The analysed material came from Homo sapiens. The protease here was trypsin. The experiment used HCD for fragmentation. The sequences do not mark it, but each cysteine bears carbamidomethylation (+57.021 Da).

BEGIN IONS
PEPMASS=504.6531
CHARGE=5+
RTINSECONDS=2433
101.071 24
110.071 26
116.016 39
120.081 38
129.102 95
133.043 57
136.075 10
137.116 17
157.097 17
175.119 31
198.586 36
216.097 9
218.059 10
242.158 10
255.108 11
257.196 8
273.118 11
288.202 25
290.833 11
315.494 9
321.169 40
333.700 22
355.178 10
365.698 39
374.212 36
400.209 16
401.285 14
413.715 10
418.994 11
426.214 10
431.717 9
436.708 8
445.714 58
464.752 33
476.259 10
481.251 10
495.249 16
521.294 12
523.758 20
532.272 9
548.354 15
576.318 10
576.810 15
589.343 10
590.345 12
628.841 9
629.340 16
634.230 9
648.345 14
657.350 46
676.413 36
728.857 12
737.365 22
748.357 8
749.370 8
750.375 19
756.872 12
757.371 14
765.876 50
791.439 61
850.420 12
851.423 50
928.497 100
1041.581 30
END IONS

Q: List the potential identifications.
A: KKPGTAM(ox)CVGCGSQIHDQFILR
ID confidence: very strong
Lower-ranked matches: none in contention

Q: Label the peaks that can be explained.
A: 928.497 is y7+, 129.102 is b2++, 791.439 is y6+, 445.714 is b8++, 133.043 is C(cam) immonium, 765.876 is y13++, 657.350 is y11++, 365.698 is b7++, 120.081 is F immonium, 676.413 is y5+, 464.752 is y7++, 175.119 is y1+, 1041.581 is y8+, 110.071 is H immonium, 288.202 is y2+, 101.071 is Q immonium, 737.365 is y12++, 523.758 is b10++, 157.097 is int(VG), 495.249 is b9++, 548.354 is y4+, 576.810 is y9-NH3++, 648.345 is y11-H2O++, 757.371 is y13-H2O++ isotope, 401.285 is y3+, 521.294 is y8++, 756.872 is y13-H2O++, 728.857 is y12-NH3++, 273.118 is int(GSQ), 255.108 is int(GSQ-H2O), 576.318 is y9-H2O++, 218.059 is int(GC), 216.097 is int(SQ), 634.230 is int(PGTAM(ox)C), 628.841 is y10++, 257.196 is b2+, 436.708 is b8-H2O++

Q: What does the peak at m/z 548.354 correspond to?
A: m/z 548.354, ion y4+, the last 4 residues (FILR), charge 1+.

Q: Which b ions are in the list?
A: b2, b7, b8, b9 and b10.

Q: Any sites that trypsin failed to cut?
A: Yes; the enzyme missed 1, after K1.